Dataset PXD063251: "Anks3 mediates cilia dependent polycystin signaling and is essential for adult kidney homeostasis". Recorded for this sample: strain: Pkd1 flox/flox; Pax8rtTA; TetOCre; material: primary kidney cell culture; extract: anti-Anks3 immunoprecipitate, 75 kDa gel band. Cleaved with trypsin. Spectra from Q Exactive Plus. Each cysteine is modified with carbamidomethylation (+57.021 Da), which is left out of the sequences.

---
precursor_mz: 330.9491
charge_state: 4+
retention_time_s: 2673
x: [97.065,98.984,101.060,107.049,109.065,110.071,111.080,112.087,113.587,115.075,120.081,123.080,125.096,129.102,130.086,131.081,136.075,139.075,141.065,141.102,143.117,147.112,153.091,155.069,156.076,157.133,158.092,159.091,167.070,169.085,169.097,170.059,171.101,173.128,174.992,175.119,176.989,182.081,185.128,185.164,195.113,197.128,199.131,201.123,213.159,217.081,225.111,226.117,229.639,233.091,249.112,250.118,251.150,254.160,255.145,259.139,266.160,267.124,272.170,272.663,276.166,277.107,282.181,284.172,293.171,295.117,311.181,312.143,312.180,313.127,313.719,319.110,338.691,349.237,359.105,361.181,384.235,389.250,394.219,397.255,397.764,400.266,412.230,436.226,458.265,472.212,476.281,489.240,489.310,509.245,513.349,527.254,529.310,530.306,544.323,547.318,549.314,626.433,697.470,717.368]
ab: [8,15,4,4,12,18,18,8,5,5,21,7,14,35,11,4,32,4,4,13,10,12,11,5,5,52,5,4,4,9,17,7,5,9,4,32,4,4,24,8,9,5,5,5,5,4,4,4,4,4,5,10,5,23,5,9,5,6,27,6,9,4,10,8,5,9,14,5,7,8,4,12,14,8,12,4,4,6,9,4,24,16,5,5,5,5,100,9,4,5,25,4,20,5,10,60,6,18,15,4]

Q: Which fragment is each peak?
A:
- 175.119: y1
- 272.170: y2
- 400.266: y3
- 513.349: y4
- 626.433: y5
- 313.719: y5 2+
- 697.470: y6
- 349.237: y6 2+
- 397.764: y7 2+
- 254.160: b2
- 311.181: b3
- 412.230: b4
- 527.254: b5
- 158.092: y1-NH3
- 255.145: y2-NH3
- 389.250: y7-NH3 2+
- 293.171: b3-H2O
- 394.219: b4-H2O
- 509.245: b5-H2O
- 384.235: a4
- 282.181: internal PAL
- 112.087: imm R-NH3

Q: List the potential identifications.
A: RPGTDPALLKPR [confident]

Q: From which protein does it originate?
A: Translation initiation factor IF-2, mitochondrial (Mtif2, Q91YJ5), residues 168 to 179.

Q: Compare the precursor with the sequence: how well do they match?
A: The m/z should be 330.9491 in theory, so the error is -0.1 ppm.

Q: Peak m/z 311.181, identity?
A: Identity of m/z 311.181: b3 - the first 3 residues (RPG), charge 1+.

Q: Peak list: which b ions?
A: b2, b3, b4 and b5.